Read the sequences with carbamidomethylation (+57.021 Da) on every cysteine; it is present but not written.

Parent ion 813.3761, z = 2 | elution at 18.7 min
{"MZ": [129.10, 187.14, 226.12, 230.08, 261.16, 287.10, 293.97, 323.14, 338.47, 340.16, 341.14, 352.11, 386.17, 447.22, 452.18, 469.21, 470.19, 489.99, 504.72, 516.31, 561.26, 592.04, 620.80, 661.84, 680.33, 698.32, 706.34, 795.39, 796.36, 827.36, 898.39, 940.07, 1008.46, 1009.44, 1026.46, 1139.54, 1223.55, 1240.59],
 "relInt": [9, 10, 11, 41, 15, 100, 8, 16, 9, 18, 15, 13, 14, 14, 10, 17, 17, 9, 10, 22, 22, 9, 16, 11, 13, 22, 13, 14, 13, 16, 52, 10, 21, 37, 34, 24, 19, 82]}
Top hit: DNGVTIQAEHNGENK
Reliability: confident, 99%
Calculated mass: 1624.7441 Da
Explained intensity: 70%
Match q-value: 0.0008
Neutral mass: 1624.738 Da
Residues the ladder does not order: D1-N2, G12-E13, N14-K15
Marked peaks: y1-H2O 129.10, b2 230.08, y2 261.16, b3 287.10, b4 386.17, y4 447.22, b5-H2O 469.21, b5-NH3 470.19, y9-H2O^2+ 504.72, y5 561.26, y11^2+ 620.80, y6 698.32, y7 827.36, y8 898.39, y9-H2O 1008.46, y9-NH3 1009.44, y9 1026.46, y10 1139.54, y11 1240.59

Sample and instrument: Enzyme: trypsin. Instrument and fragmentation method: Q Exactive HF, HCD.